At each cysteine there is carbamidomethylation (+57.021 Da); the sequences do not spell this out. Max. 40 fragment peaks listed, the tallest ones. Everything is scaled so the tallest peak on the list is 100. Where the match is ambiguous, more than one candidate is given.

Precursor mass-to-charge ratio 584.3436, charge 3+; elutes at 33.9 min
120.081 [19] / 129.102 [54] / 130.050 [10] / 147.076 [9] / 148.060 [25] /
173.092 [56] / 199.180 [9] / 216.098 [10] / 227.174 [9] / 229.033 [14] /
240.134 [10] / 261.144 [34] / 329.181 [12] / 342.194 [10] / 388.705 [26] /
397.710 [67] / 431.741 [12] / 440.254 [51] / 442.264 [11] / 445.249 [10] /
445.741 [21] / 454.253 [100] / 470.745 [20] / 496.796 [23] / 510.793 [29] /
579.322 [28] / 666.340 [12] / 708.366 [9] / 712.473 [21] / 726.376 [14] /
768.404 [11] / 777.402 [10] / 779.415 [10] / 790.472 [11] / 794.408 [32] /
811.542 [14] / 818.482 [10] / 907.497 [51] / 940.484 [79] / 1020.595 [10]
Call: KKLIGTAVPQRTSPTGP
Estimated probability: 0.90
Modifications: none
Cleavages seen: 5 of 16
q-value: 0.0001
From protein: Microtubule-associated protein RP/EB family member 3 (MAPRE3, Q9UPY8)
Location: 150-166
Neutral mass: 1750.009 Da
Stretches of unproven order: L3-A7, P9-T15
Marked peaks:
y9	940.484
y2	173.092
b2(2+)	129.102
b7	712.473
y9(2+)	470.745
b8	811.542
b16(2+)	818.482
Another precursor seems to contribute: KEAIHSQLLE (2+, m/z 584.32): y1 148.060, y2 261.144, b3 329.181, b4 442.264, b5 579.322, y6 726.376, b8 907.497

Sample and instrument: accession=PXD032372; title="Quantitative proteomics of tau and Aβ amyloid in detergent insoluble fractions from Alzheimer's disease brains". Derived from Homo sapiens. Digestion of the proteins employed Lys-N. Acquisition details: instrument Orbitrap Eclipse, fragmentation HCD.